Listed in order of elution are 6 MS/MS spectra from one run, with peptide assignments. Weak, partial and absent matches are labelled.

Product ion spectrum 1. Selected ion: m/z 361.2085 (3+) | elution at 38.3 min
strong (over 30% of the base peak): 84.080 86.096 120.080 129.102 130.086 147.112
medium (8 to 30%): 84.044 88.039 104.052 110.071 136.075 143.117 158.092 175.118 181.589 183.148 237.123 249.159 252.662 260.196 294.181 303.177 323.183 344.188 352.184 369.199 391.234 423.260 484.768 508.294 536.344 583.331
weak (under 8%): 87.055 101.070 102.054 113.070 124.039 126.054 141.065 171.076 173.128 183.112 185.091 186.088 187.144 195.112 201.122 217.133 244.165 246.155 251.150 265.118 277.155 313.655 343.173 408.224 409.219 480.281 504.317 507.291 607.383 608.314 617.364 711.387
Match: ISGIQTIGHR (leaning, 80%); or none of these (doubtful, 20%)
Precursor neutral mass: 1080.604 Da
Ion assignments: 84.044 (Q-NH3 immonium), 86.096 (L/I immonium), 101.070 (Q immonium), 110.071 (H immonium), 158.092 (y1-NH3), 173.128 (a2), 175.118 (y1), 183.112 (b2-H2O), 201.122 (b2), 369.199 (y3), 409.219 (internal TIGH), 484.768 (y9++), 583.331 (y5), 711.387 (y6)

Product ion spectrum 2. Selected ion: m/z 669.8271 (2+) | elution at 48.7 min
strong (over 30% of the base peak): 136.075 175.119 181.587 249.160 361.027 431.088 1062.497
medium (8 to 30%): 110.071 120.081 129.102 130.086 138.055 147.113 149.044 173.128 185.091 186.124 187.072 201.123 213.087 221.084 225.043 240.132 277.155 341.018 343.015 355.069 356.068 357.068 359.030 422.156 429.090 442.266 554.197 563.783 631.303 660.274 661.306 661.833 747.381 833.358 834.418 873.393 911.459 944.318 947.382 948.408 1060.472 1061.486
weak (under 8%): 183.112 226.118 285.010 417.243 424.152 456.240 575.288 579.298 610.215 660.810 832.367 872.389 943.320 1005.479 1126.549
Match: IYGGNSPAAMTTR (confident, 99%)
Mods: none | Formula: C56H91N17O19S | From protein: Amine oxidase [copper-containing] 3 (AOC3, Q16853) | Precursor neutral mass: 1337.640 Da | Stretches of unproven order: I1-Y2, G4-N5, P7-A8, A9-T12
Ion assignments: 136.075 (Y immonium), 175.119 (y1), 240.132 (internal PAA), 249.160 (a2), 277.155 (b2), 579.298 (y5), 660.810 (p-H2O++), 661.306 (p-NH3++), 747.381 (y7), 834.418 (y8), 1005.479 (y10), 1062.497 (y11)

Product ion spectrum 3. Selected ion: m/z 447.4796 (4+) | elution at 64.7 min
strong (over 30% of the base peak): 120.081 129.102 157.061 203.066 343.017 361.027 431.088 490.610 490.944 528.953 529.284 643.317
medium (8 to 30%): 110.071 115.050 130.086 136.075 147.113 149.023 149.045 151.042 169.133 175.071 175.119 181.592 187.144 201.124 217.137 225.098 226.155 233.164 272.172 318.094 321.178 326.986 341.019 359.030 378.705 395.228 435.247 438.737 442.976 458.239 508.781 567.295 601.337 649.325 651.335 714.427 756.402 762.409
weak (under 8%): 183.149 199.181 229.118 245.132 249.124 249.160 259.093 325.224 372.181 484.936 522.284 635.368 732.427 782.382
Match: SDDPKVEFLLNAHSSK (confident, 99%)
Mods: none | Formula: C78H123N21O27 | From protein: Collagen alpha-3(VI) chain (COL6A3, P12111) | Precursor neutral mass: 1785.889 Da | Stretches of unproven order: P4-E7, N11-A12
Ion assignments: 110.071 (H immonium), 120.081 (F immonium), 129.102 (y1-H2O), 130.086 (y1-NH3), 147.113 (y1), 175.071 (a2), 203.066 (b2), 318.094 (b3), 321.178 (y3), 325.224 (internal PKV), 378.705 (y7++), 435.247 (y8++), 442.976 (p-H2O++++), 458.239 (y4), 490.610 (y13+++), 490.944 (y13+++ M+1), 508.781 (y9++), 528.953 (y14+++), 529.284 (y14+++ M+1), 567.295 (y15+++), 601.337 (internal PKVEF), 643.317 (y6), 756.402 (y7)

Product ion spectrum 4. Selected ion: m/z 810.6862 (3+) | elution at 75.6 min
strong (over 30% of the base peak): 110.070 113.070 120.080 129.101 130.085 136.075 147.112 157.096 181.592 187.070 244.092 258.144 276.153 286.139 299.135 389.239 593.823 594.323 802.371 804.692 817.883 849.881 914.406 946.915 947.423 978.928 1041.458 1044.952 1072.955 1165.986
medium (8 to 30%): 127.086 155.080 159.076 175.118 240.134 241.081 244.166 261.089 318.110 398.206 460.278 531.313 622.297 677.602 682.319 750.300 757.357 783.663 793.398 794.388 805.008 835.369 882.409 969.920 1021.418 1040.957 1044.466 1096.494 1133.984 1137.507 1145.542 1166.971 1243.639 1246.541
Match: VGEGMEEGEFSEAREDM(ox)AALEK (confident, 99%)
Mods: oxidation on M17 | Formula: C99H156N26O41S2 | Precursor neutral mass: 2429.037 Da | Stretches of unproven order: G4-M5, G8-M17
Ion assignments: 120.080 (F immonium), 129.101 (a2), 130.085 (y1-NH3), 147.112 (y1), 157.096 (b2), 159.076 (internal GE-CO), 187.070 (internal GE), 244.092 (internal GEG), 258.144 (a3), 261.089 (internal ME), 276.153 (y2), 286.139 (b3), 318.110 (internal EGM), 389.239 (y3), 460.278 (y4), 531.313 (y5), 804.692 (p-H2O+++), 805.008 (p-NH3+++), 817.883 (y15-CH4SO++), 849.881 (y15++), 882.409 (y16-CH4SO++), 914.406 (y16++), 969.920 (y17-H2O++), 978.928 (y17++), 1021.418 (b19++), 1040.957 (y19-CH4SO++), 1041.458 (y19-CH4SO++ M+1), 1072.955 (y19++), 1133.984 (y21-CH4SO++), 1165.986 (y21++)

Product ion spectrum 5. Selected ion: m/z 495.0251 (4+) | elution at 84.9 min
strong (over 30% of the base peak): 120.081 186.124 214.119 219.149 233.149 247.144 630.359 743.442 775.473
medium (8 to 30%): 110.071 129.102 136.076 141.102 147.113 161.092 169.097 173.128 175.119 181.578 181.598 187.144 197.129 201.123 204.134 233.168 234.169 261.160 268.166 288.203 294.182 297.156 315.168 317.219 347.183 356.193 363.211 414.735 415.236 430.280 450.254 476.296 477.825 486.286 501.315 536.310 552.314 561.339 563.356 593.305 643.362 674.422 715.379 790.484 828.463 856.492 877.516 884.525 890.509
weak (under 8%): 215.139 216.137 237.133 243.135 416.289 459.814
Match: HVQIDVDVSKPDLTAALR (fairly confident, 90%)
Mods: none | Formula: C86H145N25O28 | From protein: Vimentin (VIM, P08670) | Precursor neutral mass: 1976.071 Da | Stretches of unproven order: H1-V2, Q3-D5, D7-V8, S9-K10, P11-T14
Ion assignments: 110.071 (H immonium), 175.119 (y1), 237.133 (b2), 288.203 (y2), 297.156 (b5++), 347.183 (b3-H2O), 430.280 (y4), 536.310 (y10++), 593.305 (b5), 643.362 (y12++), 715.379 (b13-NH3++), 856.492 (y8)

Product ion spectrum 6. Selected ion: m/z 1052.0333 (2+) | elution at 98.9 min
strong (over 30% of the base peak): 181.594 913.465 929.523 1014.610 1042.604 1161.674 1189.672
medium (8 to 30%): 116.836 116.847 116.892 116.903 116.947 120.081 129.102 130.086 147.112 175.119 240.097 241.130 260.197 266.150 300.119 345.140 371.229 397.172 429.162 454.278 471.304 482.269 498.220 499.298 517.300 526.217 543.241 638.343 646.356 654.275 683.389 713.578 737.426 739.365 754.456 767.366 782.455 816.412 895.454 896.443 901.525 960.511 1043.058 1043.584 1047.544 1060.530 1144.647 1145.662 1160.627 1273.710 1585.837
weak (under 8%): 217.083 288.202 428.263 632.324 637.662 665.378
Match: SEQVQEELLSSQVTQELR (fairly confident, 90%)
Mods: none | Formula: C87H147N25O35 | From protein: Apolipoprotein E (APOE, P02649) | Precursor neutral mass: 2102.052 Da | Stretches of unproven order: S1-E2, V4-E7, S11-V13, T14-E16
Ion assignments: 175.119 (y1), 217.083 (b2), 288.202 (y2), 345.140 (b3), 646.356 (y5), 960.511 (y8), 1047.544 (y9), 1160.627 (y10), 1273.710 (y11)

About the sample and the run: Material from Homo sapiens was analysed. Protein digestion was performed with trypsin. These are HCD spectra acquired on Orbitrap Eclipse.